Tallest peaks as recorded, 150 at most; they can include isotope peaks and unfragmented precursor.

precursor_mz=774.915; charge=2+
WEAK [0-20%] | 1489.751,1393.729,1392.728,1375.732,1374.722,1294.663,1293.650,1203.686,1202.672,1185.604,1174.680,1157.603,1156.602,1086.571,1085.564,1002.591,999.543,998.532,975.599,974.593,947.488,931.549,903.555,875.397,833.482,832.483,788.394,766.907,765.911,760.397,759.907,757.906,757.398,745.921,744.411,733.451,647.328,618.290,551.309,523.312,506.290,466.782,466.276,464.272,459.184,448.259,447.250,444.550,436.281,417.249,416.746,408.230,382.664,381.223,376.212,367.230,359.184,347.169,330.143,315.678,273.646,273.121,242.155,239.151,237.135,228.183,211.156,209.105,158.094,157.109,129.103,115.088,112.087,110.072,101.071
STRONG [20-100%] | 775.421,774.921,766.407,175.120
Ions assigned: 110.07 = imm(H); 112.09 = imm(R-NH3); 157.11 = y1-H2O; 158.09 = y1-NH3; 175.12 = y1; 209.11 = internal HA; 228.18 = a2; 237.14 = internal VH; 239.15 = b2-NH3; 273.12 = y2-NH3; 330.14 = y3-NH3; 347.17 = y3; 359.18 = y7^2; 376.21 = b3-NH3; 381.22 = b7^2; 408.23 = b8-NH3^2; 416.75 = b8^2; 417.25 = b8^2+i; 436.28 = a4; 447.25 = b4-NH3; 459.18 = y4-NH3; 464.27 = b4; 466.28 = b9^2; 523.31 = a5; 551.31 = b5; 618.29 = y6; 647.33 = y13^2; 744.41 = b7-NH3; 765.91 = precursor-H2O^2; 766.41 = precursor-NH3^2; 766.91 = precursor-NH3^2+i; 774.92 = precursor^2; 775.42 = precursor^2+i; 788.39 = y8; 832.48 = b8; 833.48 = b8+i; 903.56 = a9; 931.55 = b9; 974.59 = a10; 975.60 = a10+i; 998.53 = y10; 999.54 = y10+i; 1002.59 = b10; 1085.56 = y11; 1086.57 = y11+i; 1156.60 = y12; 1157.60 = y12+i; 1174.68 = a12; 1202.67 = b12; 1293.65 = y13; 1294.66 = y13+i; 1374.72 = b14; 1375.73 = b14+i; 1392.73 = y14; 1393.73 = y14+i
What it could be:
1. RVHASPIAVAAEGDR | 99%
Modified residues: none; Chemical formula: C65H109N23O21; Share of listed intensity explained: 88%; Backbone bonds with an ion: 11 of 14; Neutral mass: 1547.815 Da

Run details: Sample from Haloferax volcanii. The proteins had been digested by trypsin. Acquired on LTQ Orbitrap Velos with HCD.